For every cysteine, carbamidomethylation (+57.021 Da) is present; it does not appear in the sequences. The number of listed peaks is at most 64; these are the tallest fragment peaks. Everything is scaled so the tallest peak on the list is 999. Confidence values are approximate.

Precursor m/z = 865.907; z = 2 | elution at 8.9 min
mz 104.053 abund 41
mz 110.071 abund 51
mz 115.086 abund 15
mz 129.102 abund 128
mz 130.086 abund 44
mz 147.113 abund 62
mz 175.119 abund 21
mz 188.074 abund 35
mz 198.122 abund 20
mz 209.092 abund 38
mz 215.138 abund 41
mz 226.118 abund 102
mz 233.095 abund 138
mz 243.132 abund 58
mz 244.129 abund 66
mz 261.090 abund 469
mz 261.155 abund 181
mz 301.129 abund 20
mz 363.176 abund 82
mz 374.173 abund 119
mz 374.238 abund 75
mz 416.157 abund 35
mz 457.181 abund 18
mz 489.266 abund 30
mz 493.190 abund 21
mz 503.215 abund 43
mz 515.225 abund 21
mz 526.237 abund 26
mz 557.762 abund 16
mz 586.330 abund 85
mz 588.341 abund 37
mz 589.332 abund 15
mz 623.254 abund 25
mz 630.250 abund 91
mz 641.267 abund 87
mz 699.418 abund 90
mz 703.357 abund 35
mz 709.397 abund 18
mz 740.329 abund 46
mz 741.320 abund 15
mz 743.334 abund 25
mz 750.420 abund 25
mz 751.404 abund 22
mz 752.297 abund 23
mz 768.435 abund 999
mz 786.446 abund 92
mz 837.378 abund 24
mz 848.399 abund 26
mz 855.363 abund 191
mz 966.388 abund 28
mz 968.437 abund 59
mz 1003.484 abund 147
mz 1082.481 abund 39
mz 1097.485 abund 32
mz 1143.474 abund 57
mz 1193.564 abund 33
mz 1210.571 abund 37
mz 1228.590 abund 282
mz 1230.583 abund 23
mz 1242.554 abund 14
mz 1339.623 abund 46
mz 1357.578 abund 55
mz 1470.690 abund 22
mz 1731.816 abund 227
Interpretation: MELEPQHYDVDINK
How sure: 0.99
Modifications: none
Molecular formula: C75H115N19O26S
Share of listed intensity explained: 54%
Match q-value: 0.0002
Measured neutral mass: 1729.799 Da
Residues whose order the peaks leave open: M1-E2, P5-Q6, H7-Y8
Peak identities: 147.113 -> y1 +K | 261.155 -> y2 +N | 374.238 -> y3 +I | 489.266 -> y4 +D | 588.341 -> y5 +V | 703.357 -> y6 +D | 1003.484 -> y8 +HY | 1228.590 -> y10 +PQ | 261.090 -> b2 +ME | 374.173 -> b3 +L | 503.215 -> b4 +E | 1143.474 -> b9 | 1242.554 -> b10 +V | 1357.578 -> b11 +D | 129.102 -> y1-18 | 130.086 -> y1-17 | 244.129 -> y2-17 | 557.762 -> y9-17^2 | 1210.571 -> y10-18 | 1339.623 -> y11-18 | 233.095 -> a2 | 198.122 -> int. PQ-28 | 215.138 -> int. EL-28 | 226.118 -> int. PQ | 243.132 -> int. EL | 301.129 -> int. HY | 363.176 -> int. PQH | 416.157 -> int. HYD | 493.190 -> int. YDVD | 515.225 -> int. HYDV | 526.237 -> int. PQHY | 641.267 -> int. PQHYD | 740.329 -> int. PQHYDV | 104.053 -> imm(M) | 110.071 -> imm(H)

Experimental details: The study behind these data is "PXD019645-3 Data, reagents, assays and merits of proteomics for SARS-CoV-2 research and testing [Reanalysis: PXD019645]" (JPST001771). Recorded for this sample: material: cells. The digestion used trypsin. The mass spectrometer was Orbitrap Fusion Lumos.